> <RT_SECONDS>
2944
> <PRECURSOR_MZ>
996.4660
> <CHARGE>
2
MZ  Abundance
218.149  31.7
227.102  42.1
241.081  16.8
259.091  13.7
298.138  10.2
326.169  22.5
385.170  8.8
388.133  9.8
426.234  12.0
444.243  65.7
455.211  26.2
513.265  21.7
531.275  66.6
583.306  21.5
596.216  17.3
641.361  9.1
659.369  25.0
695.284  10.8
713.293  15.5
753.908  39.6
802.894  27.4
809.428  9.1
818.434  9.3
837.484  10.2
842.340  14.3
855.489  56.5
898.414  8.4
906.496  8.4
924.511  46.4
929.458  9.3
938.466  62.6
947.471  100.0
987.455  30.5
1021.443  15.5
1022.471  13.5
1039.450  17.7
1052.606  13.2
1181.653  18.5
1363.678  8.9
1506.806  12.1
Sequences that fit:
1) EEEPEVEKS(+79.97)PVKSPEAK 0.99
Precursor error: +1.9 ppm
Cleavages seen: 9 of 16
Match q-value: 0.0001
Source protein: Neurofilament medium polypeptide (Nefm, P12839)
Protein positions: 495-511
Taxon: Rattus norvegicus
Precursor neutral mass: 1990.917 Da
Residues the ladder does not order: P4-V6, K8-S9, P10-V11, P14-E15, A16-K17
Peak identities:
218.149 → y2
444.243 → y4
531.275 → y5
659.369 → y6
855.489 → y8
802.894 → y14^2+
259.091 → b2
388.133 → b3
713.293 → b6
842.340 → b7
426.234 → y4-H2O
513.265 → y5-H2O
641.361 → y6-H2O
837.484 → y8-H2O
924.511 → y9-H3PO4
1052.606 → y10-H3PO4
1181.653 → y11-H3PO4
1506.806 → y14-H3PO4
753.908 → y14-H3PO4^2+
818.434 → y15-H3PO4^2+
241.081 → b2-H2O
596.216 → b5-H2O
695.284 → b6-H2O
1039.450 → b9-H3PO4
1363.678 → b12-H3PO4
947.471 → p-H3PO4^2+
987.455 → p-H2O^2+
227.102 → int. EP
298.138 → int. PEA
326.169 → int. PEV
385.170 → int. SPEA
455.211 → int. EPEV
583.306 → int. PEVEK

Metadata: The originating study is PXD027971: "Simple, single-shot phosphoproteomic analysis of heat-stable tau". The study's record names Macaca mulatta and Rattus norvegicus. Digestion was done with trypsin. The data come from Q Exactive.